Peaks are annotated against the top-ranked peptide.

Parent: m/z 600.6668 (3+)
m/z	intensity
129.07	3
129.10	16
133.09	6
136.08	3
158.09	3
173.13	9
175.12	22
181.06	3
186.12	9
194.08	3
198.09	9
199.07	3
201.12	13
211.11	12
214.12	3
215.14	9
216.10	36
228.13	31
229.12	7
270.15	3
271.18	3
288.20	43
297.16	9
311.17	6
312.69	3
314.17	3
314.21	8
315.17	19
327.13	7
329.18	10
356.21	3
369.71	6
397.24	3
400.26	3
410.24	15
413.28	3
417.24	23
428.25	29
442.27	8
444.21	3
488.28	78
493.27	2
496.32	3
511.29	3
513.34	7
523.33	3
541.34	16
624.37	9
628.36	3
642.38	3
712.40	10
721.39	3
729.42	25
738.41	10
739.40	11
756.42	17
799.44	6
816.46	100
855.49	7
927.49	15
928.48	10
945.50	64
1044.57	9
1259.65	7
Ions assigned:
175.12: y1+
288.20: y2+
417.24: y3+
488.28: y4+
729.42: y6+
816.46: y7+
945.50: y8+
1044.57: y9+
1259.65: y11+
228.13: b2+
315.17: b3+
428.25: b4+
541.34: b5+
642.38: b6+
756.42: b7+
855.49: b8+
158.09: y1-NH3+
271.18: y2-NH3+
712.40: y6-NH3+
356.21: y6-H2O++
927.49: y8-H2O+
928.48: y8-NH3+
211.11: b2-NH3+
297.16: b3-H2O+
410.24: b4-H2O+
523.33: b5-H2O+
624.37: b6-H2O+
738.41: b7-H2O+
739.40: b7-NH3+
513.34: a5+
173.13: SL-CO internal
186.12: NV-CO internal
198.09: QS-H2O internal
201.12: SL internal
214.12: NV internal
215.14: IT internal
216.10: QS internal
229.12: VE internal
311.17: QSL-H2O internal
314.17: LAE internal
314.21: SLI internal
329.18: QSL internal
442.27: QSLI internal
444.21: TNVE internal
Suggested sequence: VQSLITNVESQLAEIR - near certain, 99%
Chemical formula: C77H134N22O27
Monoisotopic mass: 1798.9789 Da
Precursor error: -0.2 ppm
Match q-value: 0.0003
Peptide ends: one end was not made by the enzyme

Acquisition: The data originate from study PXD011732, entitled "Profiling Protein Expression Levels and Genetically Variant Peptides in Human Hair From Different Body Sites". The material is from Homo sapiens. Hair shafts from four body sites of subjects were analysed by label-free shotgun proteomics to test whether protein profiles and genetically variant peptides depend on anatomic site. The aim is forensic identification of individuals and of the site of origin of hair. Cleaved with trypsin. Instrument: Q Exactive (fragmentation by HCD).